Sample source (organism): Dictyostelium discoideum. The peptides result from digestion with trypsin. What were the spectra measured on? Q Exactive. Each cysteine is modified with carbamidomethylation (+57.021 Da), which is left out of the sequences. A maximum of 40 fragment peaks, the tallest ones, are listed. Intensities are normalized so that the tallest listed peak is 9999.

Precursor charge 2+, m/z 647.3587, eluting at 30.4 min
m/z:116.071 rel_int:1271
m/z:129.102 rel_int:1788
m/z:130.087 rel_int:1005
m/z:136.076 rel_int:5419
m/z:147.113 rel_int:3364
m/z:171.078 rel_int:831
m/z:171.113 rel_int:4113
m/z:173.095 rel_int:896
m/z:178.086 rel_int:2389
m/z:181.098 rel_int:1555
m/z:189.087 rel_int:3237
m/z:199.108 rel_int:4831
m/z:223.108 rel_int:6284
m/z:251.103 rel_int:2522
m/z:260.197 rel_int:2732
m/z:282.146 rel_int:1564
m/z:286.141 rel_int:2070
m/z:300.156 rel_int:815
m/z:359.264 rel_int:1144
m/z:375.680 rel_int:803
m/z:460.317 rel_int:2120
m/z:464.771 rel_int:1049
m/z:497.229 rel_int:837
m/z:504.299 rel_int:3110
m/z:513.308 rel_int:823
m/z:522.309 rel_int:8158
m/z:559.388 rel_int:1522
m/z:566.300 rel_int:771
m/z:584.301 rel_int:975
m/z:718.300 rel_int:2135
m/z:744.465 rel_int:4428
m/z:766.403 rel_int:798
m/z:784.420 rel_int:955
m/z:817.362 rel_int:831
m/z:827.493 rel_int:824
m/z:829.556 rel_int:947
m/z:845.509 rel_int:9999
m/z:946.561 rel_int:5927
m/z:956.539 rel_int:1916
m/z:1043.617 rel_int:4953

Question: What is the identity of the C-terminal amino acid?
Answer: It is lysine (K).

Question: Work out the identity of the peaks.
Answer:
  129.102 y1-H2O+
  130.087 y1-NH3+
  136.076 immonium Y
  147.113 y1+
  171.113 internal PT-CO
  181.098 internal PT-H2O
  199.108 internal PT
  223.108 a2+
  251.103 b2+
  260.197 y2+
  282.146 internal PTT-H2O
  286.141 internal SPT
  300.156 internal PTT
  359.264 y3+
  460.317 y4+
  464.771 y9-H2O++
  513.308 y10-H2O++
  522.309 y10++
  559.388 y5+
  584.301 internal PTTGQV
  718.300 b7-NH3+
  744.465 y7+
  817.362 b8-NH3+
  827.493 y8-H2O+
  845.509 y8+
  946.561 y9+
  1043.617 y10+

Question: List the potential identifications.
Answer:
#1 YSPTTGQVTVIK (99%)